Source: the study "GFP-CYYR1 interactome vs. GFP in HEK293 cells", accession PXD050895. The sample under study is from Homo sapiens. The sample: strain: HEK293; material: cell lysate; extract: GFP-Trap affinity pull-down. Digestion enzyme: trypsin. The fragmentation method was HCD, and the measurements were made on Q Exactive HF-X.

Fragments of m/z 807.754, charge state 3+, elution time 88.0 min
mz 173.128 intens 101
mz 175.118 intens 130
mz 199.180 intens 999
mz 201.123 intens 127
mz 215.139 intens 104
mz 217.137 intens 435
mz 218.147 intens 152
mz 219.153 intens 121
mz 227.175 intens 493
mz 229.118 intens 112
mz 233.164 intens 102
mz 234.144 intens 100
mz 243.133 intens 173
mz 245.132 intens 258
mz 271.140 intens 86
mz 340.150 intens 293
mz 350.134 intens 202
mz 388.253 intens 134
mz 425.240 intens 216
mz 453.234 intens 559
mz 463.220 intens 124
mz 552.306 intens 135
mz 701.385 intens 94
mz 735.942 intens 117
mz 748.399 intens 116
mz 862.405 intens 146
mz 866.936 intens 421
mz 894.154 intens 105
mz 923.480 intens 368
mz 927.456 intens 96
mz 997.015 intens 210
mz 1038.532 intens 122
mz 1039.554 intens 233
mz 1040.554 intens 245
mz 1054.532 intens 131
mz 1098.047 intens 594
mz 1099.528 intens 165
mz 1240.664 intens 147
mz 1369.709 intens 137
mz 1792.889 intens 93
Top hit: LLSDFLDSEVSELRTGAAEGLAK (90%)
Chemical formula: C105H173N27O38
Share of listed intensity explained: 51%
Taxon: Homo sapiens
Order not shown by the fragments: D7-E9, V10-E19, G20-L21, A22-K23
Matched peaks: 218.147 -> y2 | 388.253 -> y4 | 701.385 -> y14^2 | 866.936 -> y17^2 | 923.480 -> y18^2 | 997.015 -> y19^2 | 1054.532 -> y20^2 | 1098.047 -> y21^2 | 227.175 -> b2 | 201.123 -> y2-NH3 | 199.180 -> a2 | 215.139 -> internal EL-CO | 229.118 -> internal LD | 243.133 -> internal EL | 350.134 -> internal SDF | 463.220 -> internal LSDF